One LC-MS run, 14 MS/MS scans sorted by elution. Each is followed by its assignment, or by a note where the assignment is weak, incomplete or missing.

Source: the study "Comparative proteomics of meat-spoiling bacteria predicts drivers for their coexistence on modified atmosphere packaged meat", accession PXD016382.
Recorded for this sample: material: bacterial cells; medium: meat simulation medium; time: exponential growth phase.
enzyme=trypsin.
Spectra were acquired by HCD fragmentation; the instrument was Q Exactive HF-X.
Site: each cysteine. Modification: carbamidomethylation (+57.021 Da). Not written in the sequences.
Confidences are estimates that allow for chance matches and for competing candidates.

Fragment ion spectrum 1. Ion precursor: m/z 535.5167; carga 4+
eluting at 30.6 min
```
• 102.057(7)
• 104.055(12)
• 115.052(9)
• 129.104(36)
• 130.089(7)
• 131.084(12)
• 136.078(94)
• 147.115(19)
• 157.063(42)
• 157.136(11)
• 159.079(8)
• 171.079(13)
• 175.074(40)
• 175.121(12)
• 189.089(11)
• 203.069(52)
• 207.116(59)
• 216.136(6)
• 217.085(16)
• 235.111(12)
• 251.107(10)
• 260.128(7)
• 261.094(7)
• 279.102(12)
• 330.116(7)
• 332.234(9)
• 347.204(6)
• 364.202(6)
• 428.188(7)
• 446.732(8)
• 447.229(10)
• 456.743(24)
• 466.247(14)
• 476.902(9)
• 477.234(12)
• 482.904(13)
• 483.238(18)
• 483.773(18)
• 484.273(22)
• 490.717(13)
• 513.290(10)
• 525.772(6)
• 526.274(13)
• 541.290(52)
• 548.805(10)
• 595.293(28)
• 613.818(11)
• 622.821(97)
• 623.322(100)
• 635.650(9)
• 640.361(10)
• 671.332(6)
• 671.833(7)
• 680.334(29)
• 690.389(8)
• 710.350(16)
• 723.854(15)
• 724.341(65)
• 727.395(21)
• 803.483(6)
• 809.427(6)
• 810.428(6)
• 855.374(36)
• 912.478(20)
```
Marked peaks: 175.121 [y1+] | 484.273 [y4+] | 541.290 [y5+] | 640.361 [y6+] | 727.395 [y7+] | 364.202 [y7++] | 912.478 [y9+] | 456.743 [y9++] | 513.290 [y10++] | 548.805 [y11++] | 635.650 [y18+++] | 235.111 [b2+] | 207.116 [a2+] | 102.057 [imm(E)] | 104.055 [imm(M)] | 136.078 [imm(Y)]
Best candidate: AYSKTDM[Oxidation]TEAIGQSVGHTAR
Conf.: 90%
PTMs: oxidation on M7
Mass error: +14.7 ppm

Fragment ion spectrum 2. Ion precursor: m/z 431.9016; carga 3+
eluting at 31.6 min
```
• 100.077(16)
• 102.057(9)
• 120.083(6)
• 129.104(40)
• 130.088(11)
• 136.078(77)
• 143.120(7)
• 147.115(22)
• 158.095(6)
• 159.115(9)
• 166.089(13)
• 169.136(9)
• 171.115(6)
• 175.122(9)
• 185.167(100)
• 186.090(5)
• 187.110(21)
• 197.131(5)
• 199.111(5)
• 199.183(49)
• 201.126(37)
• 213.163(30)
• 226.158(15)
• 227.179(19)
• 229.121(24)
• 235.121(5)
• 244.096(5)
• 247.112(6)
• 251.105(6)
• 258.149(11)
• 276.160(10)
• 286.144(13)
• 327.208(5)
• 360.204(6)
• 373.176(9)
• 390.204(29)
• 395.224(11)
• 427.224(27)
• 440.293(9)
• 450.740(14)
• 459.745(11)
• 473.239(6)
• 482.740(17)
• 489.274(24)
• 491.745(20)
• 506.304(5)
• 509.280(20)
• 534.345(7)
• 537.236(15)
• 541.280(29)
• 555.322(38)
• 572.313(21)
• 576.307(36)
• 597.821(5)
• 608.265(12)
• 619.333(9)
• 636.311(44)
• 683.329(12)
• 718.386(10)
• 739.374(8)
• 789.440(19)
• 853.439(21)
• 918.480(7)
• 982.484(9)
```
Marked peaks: 147.115 [y1+] | 276.160 [y2+] | 390.204 [y3+] | 489.274 [y4+] | 576.307 [y5+] | 739.374 [y6+] | 226.158 [b2+] | 327.208 [b3+] | 440.293 [b4+] | 555.322 [b5+] | 718.386 [b6+] | 129.104 [y1-H2O+] | 130.088 [y1-NH3+] | 258.149 [y2-H2O+] | 373.176 [y3-NH3+] | 427.224 [internal-PTID] | 102.057 [imm(E)] | 136.078 [imm(Y)]
Best candidate: KPTIDYSVNEK
Conf.: 99%
PTMs: none
Mass error: +16.8 ppm

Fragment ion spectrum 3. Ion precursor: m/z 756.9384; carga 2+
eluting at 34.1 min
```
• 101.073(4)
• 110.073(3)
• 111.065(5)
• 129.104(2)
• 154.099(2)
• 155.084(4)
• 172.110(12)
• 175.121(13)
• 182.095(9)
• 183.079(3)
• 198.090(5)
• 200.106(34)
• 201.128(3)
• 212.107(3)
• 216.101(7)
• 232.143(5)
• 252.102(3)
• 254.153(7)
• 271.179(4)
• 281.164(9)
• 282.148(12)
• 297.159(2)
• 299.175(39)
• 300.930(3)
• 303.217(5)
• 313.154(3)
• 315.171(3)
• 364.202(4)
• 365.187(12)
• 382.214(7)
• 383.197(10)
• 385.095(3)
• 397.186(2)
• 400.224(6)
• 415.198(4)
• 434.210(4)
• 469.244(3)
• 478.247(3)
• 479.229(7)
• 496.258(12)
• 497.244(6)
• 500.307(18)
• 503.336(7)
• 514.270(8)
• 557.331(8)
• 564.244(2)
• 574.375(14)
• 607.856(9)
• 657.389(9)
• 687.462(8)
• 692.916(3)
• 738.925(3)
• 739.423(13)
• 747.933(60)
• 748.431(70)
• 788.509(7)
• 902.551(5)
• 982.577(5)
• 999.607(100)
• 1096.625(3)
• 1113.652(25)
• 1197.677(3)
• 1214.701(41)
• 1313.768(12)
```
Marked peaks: 175.121 [y1+] | 303.217 [y2+] | 503.336 [y4+] | 574.375 [y5+] | 687.462 [y6+] | 788.509 [y7+] | 902.551 [y8+] | 999.607 [y9+] | 500.307 [y9++] | 1113.652 [y10+] | 557.331 [y10++] | 1214.701 [y11+] | 607.856 [y11++] | 1313.768 [y12+] | 657.389 [y12++] | 200.106 [b2+] | 299.175 [b3+] | 400.224 [b4+] | 514.270 [b5+] | 982.577 [y9-NH3+] | 1096.625 [y10-NH3+] | 1197.677 [y11-NH3+] | 182.095 [b2-H2O+] | 183.079 [b2-NH3+] | 281.164 [b3-H2O+] | 282.148 [b3-NH3+] | 382.214 [b4-H2O+] | 383.197 [b4-NH3+] | 496.258 [b5-H2O+] | 497.244 [b5-NH3+] | 101.073 [a1+] | 172.110 [a2+] | 271.179 [a3+] | 747.933 [precursor-H2O++] | 748.431 [precursor-NH3++] | 198.090 [internal-TN-H2O] | 201.128 [internal-VT] | 212.107 [internal-NP] | 216.101 [internal-TN] | 297.159 [internal-VTN-H2O] | 313.154 [internal-TNP] | 315.171 [internal-VTN]
Best candidate: QAVTNPNTIASIKR
Conf.: 99%
PTMs: none
Mass error: +13.4 ppm

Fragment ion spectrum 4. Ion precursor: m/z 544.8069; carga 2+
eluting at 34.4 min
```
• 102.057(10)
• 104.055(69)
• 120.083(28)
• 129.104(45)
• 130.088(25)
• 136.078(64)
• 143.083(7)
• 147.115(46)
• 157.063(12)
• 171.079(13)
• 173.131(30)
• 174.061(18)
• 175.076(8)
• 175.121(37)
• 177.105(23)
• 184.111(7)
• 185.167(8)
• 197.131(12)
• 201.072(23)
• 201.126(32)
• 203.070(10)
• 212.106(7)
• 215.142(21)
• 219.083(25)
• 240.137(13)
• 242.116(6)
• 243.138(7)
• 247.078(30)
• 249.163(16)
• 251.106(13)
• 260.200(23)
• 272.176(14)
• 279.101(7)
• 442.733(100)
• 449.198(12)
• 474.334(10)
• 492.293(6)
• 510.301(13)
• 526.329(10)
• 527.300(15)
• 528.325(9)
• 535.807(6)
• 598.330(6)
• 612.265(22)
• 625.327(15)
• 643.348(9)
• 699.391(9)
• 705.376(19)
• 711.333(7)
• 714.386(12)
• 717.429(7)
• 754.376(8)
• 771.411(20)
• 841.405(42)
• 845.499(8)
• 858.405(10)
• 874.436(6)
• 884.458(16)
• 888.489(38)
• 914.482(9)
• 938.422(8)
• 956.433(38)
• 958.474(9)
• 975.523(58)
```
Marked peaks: 147.115 [y1+] | 260.200 [y2+] | 474.334 [y4+] | 717.429 [y6+] | 888.489 [y8+] | 975.523 [y9+] | 201.126 [b2+] | 129.104 [y1-H2O+] | 130.088 [y1-NH3+] | 240.137 [b3-H2O+] | 173.131 [a2+] | 535.807 [precursor-H2O++] | 102.057 [imm(E)]
Best candidate: ISGNNETLIK
Conf.: 99%
PTMs: none
Mass error: +10.9 ppm
Another precursor seems to contribute: MDSEDSYLK (2+), giving 247.078 [b2+] | 510.301 [y4+] | 625.327 [y5+] | 754.376 [y6+] | 841.405 [y7+] | 956.433 [y8+]

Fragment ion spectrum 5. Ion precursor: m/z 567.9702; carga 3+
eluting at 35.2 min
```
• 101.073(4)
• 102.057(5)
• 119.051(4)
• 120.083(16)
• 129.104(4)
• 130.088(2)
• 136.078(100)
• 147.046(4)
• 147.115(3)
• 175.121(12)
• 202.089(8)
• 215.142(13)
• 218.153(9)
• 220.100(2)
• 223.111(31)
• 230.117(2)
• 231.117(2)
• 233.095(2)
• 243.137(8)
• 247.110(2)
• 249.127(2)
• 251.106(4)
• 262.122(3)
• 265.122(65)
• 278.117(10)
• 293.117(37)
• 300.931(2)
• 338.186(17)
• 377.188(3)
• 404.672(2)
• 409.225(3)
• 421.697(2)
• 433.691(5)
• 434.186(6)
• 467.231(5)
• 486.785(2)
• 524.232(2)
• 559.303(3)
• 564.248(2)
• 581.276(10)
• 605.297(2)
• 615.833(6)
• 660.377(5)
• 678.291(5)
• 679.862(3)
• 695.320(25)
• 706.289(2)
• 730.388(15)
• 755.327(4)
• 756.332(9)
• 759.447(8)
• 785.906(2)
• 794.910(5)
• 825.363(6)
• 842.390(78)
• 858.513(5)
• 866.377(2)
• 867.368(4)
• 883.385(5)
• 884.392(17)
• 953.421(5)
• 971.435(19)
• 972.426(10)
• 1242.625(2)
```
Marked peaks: 147.115 [y1+] | 218.153 [y2+] | 605.297 [y6+] | 615.833 [y11++] | 679.862 [y12++] | 730.388 [y13++] | 794.910 [y14++] | 243.137 [b2+] | 129.104 [y1-H2O+] | 130.088 [y1-NH3+] | 785.906 [y14-H2O++] | 215.142 [a2+] | 101.073 [imm(Q)] | 102.057 [imm(E)]
Best candidate: LETQINRLENGTDAK
Conf.: 90%
PTMs: none
Mass error: +11.4 ppm

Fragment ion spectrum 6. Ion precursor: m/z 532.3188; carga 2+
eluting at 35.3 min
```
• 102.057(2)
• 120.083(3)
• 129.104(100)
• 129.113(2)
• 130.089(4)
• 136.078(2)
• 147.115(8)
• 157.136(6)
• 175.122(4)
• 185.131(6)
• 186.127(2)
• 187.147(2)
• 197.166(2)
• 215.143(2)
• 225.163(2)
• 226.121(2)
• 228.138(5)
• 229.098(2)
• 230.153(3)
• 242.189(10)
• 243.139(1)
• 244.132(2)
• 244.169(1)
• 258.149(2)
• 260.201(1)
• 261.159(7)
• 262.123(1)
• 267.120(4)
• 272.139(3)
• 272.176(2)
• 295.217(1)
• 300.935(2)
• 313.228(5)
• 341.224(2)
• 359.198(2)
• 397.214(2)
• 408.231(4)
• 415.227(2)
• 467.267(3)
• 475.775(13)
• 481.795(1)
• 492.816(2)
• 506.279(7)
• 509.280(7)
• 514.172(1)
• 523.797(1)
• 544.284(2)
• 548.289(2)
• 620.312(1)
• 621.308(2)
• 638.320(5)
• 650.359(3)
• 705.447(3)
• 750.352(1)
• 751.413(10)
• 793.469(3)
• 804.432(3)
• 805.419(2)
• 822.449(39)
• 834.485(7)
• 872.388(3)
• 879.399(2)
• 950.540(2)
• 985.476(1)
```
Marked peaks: 147.115 [y1+] | 261.159 [y2+] | 408.231 [y3+] | 509.280 [y4+] | 638.320 [y5+] | 751.413 [y6+] | 822.449 [y7+] | 950.540 [y8+] | 475.775 [y8++] | 242.189 [b2+] | 313.228 [b3+] | 129.104 [y1-H2O+] | 130.089 [y1-NH3+] | 244.132 [y2-NH3+] | 620.312 [y5-H2O+] | 804.432 [y7-H2O+] | 805.419 [y7-NH3+] | 467.267 [y8-NH3++] | 225.163 [b2-NH3+] | 295.217 [b3-H2O+] | 523.797 [precursor-NH3++] | 415.227 [internal-ALET] | 102.057 [imm(E)] | 120.083 [imm(F)]
Best candidate: LKALETFNK
Conf.: 99%
PTMs: none
Mass error: +14.7 ppm
Another precursor seems to contribute: LAEEDPSFR (2+), giving 175.122 [y1+] | 185.131 [b2+] | 506.279 [y4+] | 621.308 [y5+] | 750.352 [y6+] | 879.399 [y7+]

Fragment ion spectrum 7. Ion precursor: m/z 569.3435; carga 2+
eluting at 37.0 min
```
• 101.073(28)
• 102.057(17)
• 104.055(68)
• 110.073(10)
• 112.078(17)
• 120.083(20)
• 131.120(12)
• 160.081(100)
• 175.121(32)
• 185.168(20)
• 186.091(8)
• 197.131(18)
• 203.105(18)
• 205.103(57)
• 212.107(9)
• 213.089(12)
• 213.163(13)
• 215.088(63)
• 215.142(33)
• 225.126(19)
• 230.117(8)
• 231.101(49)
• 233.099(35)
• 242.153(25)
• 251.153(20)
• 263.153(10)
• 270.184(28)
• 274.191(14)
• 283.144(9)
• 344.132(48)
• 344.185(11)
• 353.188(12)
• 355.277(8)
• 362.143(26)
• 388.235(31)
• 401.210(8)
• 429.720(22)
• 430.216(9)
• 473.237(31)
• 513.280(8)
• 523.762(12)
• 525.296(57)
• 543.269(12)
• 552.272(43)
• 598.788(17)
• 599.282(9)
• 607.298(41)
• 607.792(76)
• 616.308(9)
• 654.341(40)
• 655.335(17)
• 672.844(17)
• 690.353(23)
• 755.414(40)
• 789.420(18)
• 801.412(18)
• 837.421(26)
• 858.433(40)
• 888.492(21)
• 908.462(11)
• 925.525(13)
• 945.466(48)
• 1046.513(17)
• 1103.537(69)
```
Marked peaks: 175.121 [y1+] | 755.414 [y6+] | 925.525 [y8+] | 213.163 [b2+] | 270.184 [b3+] | 185.168 [a2+] | 102.057 [imm(E)]
Best candidate: LVGLPEPEKR
Conf.: 90%
PTMs: none
Mass error: +15.0 ppm
Another precursor seems to contribute: MTELQGTSGFEHNVR (3+), giving 233.099 [b2+] | 274.191 [y2+] | 362.143 [b3+] | 388.235 [y3+] | 525.296 [y4+] | 654.341 [y5+] | 801.412 [y6+] | 858.433 [y7+] | 945.466 [y8+] | 1046.513 [y9+] | 1103.537 [y10+]

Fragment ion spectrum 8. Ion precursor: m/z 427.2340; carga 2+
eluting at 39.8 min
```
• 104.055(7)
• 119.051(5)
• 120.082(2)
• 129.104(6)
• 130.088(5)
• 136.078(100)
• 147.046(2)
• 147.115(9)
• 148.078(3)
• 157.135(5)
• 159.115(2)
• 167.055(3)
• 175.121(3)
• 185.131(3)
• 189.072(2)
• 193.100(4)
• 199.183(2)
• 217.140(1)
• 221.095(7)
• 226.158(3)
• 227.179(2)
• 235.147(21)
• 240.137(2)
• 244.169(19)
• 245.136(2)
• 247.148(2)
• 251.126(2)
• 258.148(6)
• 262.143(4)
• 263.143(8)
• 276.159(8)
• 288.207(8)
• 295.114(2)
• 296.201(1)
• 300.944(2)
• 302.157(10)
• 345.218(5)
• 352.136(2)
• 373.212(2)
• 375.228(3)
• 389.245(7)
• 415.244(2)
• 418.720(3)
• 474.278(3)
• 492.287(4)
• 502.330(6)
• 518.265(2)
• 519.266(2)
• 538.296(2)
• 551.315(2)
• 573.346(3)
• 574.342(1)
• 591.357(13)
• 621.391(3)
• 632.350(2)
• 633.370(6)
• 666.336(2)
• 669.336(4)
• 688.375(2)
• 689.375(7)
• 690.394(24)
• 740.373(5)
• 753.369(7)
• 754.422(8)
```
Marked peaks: 147.115 [y1+] | 276.159 [y2+] | 389.245 [y3+] | 502.330 [y4+] | 633.370 [y5+] | 690.394 [y6+] | 221.095 [b2+] | 352.136 [b3+] | 129.104 [y1-H2O+] | 130.088 [y1-NH3+] | 258.148 [y2-H2O+] | 193.100 [a2+] | 418.720 [precursor-NH3++] | 189.072 [internal-GM] | 199.183 [internal-LI-CO] | 217.140 [internal-ML-CO] | 227.179 [internal-LI] | 245.136 [internal-ML] | 302.157 [internal-GML] | 415.244 [internal-GMLI] | 104.055 [imm(M)] | 136.078 [imm(Y)]
Best candidate: YGMLIEK
Conf.: 99%
PTMs: none
Mass error: +14.0 ppm

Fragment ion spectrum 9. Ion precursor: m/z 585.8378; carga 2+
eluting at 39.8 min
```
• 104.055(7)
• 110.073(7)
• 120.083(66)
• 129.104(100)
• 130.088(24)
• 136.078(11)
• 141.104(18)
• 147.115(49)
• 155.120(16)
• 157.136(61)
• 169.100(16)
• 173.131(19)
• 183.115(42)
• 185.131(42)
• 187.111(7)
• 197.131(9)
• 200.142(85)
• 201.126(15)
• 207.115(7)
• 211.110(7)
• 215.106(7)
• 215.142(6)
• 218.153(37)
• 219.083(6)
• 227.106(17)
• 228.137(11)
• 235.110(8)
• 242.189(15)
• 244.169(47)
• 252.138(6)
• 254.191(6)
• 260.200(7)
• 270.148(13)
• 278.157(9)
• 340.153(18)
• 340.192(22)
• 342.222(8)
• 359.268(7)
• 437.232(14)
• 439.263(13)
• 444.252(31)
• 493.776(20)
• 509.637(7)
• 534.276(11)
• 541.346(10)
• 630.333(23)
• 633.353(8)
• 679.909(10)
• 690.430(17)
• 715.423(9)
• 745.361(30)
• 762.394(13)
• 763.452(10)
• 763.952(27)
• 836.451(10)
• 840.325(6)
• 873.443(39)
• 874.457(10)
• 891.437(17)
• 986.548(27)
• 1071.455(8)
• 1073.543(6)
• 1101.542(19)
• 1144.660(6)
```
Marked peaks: 147.115 [y1+] | 218.153 [y2+] | 444.252 [y4+] | 630.333 [y5+] | 745.361 [y6+] | 437.232 [y7++] | 986.548 [y8+] | 493.776 [y8++] | 185.131 [b2+] | 541.346 [b5+] | 129.104 [y1-H2O+] | 130.088 [y1-NH3+] | 200.142 [y2-H2O+] | 201.126 [y2-NH3+] | 157.136 [a2+]
Best candidate: AILKDWPEAK
Conf.: 99%
PTMs: none
Mass error: +14.2 ppm

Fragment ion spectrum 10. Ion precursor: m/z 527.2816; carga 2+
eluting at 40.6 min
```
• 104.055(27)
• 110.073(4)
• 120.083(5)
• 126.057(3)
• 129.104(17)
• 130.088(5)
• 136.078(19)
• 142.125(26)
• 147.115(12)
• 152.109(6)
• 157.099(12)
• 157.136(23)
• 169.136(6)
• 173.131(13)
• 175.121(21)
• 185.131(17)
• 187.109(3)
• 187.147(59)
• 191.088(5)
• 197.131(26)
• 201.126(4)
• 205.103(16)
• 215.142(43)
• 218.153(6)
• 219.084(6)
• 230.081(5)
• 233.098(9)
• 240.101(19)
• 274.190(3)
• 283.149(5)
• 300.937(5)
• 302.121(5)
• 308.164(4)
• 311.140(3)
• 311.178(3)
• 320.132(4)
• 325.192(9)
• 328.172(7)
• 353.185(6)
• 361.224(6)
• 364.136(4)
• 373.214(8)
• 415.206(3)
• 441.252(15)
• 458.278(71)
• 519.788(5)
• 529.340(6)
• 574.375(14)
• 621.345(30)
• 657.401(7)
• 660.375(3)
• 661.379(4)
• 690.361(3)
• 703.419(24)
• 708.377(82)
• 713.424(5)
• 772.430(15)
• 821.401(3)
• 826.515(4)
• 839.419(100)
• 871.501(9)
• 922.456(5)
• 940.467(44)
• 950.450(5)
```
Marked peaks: 175.121 [y1+] | 274.190 [y2+] | 361.224 [y3+] | 458.278 [y4+] | 621.345 [y5+] | 311.178 [y5++] | 708.377 [y6+] | 839.419 [y7+] | 940.467 [y8+] | 215.142 [b2+] | 441.252 [y4-NH3+] | 690.361 [y6-H2O+] | 821.401 [y7-H2O+] | 922.456 [y8-H2O+] | 197.131 [b2-H2O+] | 328.172 [b3-H2O+] | 415.206 [b4-H2O+] | 187.147 [a2+] | 187.109 [internal-SV] | 191.088 [internal-MS-CO] | 205.103 [internal-TM-CO] | 219.084 [internal-MS] | 233.098 [internal-TM] | 302.121 [internal-TMS-H2O] | 320.132 [internal-TMS] | 104.055 [imm(M)] | 136.078 [imm(Y)]
Best candidate: ITMSYPSVR
Conf.: 99%
PTMs: none
Mass error: +15.3 ppm

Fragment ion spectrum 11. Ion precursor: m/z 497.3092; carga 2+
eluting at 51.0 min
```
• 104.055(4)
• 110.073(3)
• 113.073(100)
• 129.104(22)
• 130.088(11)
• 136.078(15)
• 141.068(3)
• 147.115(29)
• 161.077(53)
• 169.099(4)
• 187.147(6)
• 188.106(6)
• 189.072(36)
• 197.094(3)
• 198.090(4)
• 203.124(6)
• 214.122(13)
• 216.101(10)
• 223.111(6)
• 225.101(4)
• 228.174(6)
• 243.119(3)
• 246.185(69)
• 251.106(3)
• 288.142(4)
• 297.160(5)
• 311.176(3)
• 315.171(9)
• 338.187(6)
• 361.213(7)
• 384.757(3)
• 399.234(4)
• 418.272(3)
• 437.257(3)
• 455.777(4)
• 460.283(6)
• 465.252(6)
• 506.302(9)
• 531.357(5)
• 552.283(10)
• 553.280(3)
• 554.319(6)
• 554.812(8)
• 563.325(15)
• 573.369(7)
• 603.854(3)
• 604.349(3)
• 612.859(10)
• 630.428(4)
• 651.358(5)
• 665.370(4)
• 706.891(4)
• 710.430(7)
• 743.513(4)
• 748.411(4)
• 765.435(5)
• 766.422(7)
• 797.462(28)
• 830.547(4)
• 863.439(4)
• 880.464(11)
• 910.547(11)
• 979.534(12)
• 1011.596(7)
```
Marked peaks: 147.115 [y1+] | 418.272 [y4+] | 531.357 [y5+] | 630.428 [y6+] | 743.513 [y7+] | 830.547 [y8+] | 251.106 [b2+] | 129.104 [y1-H2O+] | 130.088 [y1-NH3+] | 223.111 [a2+] | 136.078 [imm(Y)]
Best candidate: YSLVILASK
Conf.: 80%
Alternatives: YSLVIIASK (prob. 5%)
The sequence fits with Ile and with Leu.

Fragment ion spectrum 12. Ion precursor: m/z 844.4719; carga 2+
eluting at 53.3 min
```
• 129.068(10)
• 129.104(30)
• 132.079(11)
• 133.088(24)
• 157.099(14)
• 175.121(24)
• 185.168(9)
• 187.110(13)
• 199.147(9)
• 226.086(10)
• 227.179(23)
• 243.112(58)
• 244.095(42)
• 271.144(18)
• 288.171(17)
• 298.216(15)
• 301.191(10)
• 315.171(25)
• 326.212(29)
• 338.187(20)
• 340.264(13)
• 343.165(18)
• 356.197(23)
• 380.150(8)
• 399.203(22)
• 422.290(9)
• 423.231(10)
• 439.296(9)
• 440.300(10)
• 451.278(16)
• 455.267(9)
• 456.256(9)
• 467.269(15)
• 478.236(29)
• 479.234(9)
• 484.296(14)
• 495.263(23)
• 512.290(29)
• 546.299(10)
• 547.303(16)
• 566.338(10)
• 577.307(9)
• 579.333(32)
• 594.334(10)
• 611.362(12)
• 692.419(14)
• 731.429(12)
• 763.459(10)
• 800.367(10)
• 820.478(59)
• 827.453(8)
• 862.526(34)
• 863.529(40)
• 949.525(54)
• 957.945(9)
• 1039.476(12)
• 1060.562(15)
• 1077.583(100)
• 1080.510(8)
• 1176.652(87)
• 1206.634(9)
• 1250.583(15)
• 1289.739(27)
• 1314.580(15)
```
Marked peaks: 175.121 [y1+] | 338.187 [y2+] | 579.333 [y4+] | 692.419 [y5+] | 763.459 [y6+] | 820.478 [y7+] | 949.525 [y8+] | 1077.583 [y9+] | 1176.652 [y10+] | 1289.739 [y11+] | 157.099 [b2+] | 271.144 [b3+] | 399.203 [b4+] | 512.290 [b5+] | 611.362 [b6+] | 1060.562 [y9-NH3+] | 495.263 [b5-NH3+] | 594.334 [b6-NH3+] | 129.104 [a2+] | 484.296 [a5+] | 129.068 [internal-GA] | 243.112 [internal-NQ] | 356.197 [internal-NQL] | 455.267 [internal-VNQL]
Best candidate: GVNQLVQEGAIQLYR
Conf.: 99%
PTMs: none
Mass error: +14.2 ppm

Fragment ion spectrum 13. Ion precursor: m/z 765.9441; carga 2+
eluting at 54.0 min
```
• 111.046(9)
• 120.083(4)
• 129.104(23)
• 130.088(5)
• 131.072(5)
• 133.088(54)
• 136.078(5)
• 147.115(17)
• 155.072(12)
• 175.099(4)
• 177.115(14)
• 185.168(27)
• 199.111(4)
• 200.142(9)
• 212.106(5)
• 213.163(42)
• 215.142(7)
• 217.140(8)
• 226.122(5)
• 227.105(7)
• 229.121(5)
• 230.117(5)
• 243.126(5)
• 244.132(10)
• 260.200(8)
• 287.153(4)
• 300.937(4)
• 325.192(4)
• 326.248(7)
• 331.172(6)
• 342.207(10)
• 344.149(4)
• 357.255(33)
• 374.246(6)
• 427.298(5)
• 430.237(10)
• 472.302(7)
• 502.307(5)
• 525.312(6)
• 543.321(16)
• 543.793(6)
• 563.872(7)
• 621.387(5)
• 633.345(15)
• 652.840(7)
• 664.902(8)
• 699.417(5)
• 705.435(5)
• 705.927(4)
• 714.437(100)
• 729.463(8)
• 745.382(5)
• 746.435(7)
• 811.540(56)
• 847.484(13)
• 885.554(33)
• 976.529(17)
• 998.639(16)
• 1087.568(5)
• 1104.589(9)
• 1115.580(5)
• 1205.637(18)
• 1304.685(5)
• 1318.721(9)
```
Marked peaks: 147.115 [y1+] | 260.200 [y2+] | 374.246 [y3+] | 502.307 [y4+] | 633.345 [y5+] | 746.435 [y6+] | 847.484 [y7+] | 976.529 [y8+] | 1104.589 [y9+] | 1205.637 [y10+] | 1318.721 [y11+] | 213.163 [b2+] | 326.248 [b3+] | 427.298 [b4+] | 129.104 [y1-H2O+] | 130.088 [y1-NH3+] | 1087.568 [y9-NH3+] | 543.793 [y9-H2O++] | 185.168 [a2+]
Best candidate: VLLTQETIMQNLK
Conf.: 99%
PTMs: none
Mass error: +16.3 ppm

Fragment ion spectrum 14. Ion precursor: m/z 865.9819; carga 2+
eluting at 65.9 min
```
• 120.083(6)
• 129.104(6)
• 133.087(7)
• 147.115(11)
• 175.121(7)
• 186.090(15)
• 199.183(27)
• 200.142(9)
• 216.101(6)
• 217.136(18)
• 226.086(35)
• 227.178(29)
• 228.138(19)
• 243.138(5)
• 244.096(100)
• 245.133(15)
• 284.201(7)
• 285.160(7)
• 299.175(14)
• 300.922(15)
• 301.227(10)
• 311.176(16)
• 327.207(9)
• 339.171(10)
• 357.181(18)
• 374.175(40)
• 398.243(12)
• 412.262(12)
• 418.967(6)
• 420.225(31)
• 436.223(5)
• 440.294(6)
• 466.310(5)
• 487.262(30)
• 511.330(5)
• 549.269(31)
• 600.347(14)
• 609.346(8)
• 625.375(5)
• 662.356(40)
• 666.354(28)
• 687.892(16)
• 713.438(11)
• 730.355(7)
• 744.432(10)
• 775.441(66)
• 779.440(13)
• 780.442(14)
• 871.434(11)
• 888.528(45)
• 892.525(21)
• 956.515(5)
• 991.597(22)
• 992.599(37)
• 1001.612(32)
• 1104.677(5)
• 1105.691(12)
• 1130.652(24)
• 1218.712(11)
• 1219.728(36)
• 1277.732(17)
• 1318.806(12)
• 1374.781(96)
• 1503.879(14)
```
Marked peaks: 175.121 [y1+] | 420.225 [y4+] | 549.269 [y5+] | 662.356 [y6+] | 775.441 [y7+] | 888.528 [y8+] | 1001.612 [y9+] | 1130.652 [y10+] | 1277.732 [y11+] | 1374.781 [y12+] | 687.892 [y12++] | 744.432 [y13++] | 244.096 [b2+] | 357.181 [b3+] | 730.355 [b6+] | 956.515 [b8+] | 226.086 [b2-H2O+] | 339.171 [b3-H2O+] | 436.223 [b4-H2O+] | 216.101 [a2+] | 200.142 [internal-NL-CO] | 217.136 [internal-PF-CO] | 228.138 [internal-NL] | 243.138 [internal-EL] | 245.133 [internal-PF] | 374.175 [internal-PFE] | 487.262 [internal-LPFE] | 600.347 [internal-PFELI] | 120.083 [imm(F)]
Best candidate: ENLPFELILLEGSTR
Conf.: 99%
PTMs: none
Mass error: +14.0 ppm
Another precursor seems to contribute: LLGQVNIVLLGTDFVK (2+), giving 147.115 [y1+] | 227.178 [b2+] | 284.201 [b3+] | 412.262 [b4+] | 511.330 [b5+] | 625.375 [b6+] | 666.354 [y6+] | 779.440 [y7+] | 892.525 [y8+] | 991.597 [y9+] | 1104.677 [y10+]